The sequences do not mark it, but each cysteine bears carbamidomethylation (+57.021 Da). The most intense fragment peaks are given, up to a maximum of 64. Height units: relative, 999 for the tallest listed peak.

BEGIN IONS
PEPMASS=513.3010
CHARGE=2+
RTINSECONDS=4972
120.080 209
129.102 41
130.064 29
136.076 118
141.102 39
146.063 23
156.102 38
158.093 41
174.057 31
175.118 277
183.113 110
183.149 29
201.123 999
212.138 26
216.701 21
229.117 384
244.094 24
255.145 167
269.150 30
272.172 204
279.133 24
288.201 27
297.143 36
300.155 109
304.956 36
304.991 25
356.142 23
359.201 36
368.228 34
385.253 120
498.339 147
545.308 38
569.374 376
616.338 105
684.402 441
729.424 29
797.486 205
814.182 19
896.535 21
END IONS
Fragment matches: y1-NH3 at 158.093, y1 at 175.118, a2 at 201.123, b2 at 229.117, y2-NH3 at 255.145, y2 at 272.172, int LDA at 300.155, y3-NH3 at 368.228, y3 at 385.253, y4 at 498.339, y5 at 569.374, y6 at 684.402, y7 at 797.486
Peptide: DLLDALLPR [99%]
Molecular formula: C46H80N12O14
Intensity explained: 75%
Source protein: U6 snRNA phosphodiesterase 1 (Usb1, Q91W78)
Protein positions: 99-107
Residues whose order the peaks leave open: D1-L2

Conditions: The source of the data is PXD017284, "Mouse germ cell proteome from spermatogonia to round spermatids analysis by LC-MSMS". Sample: Mus musculus. Conditions of this sample: material: male germ cells; fraction: fraction 3. Protein cleavage by trypsin. Peptides were fragmented with HCD and the spectra were recorded on Q Exactive HF.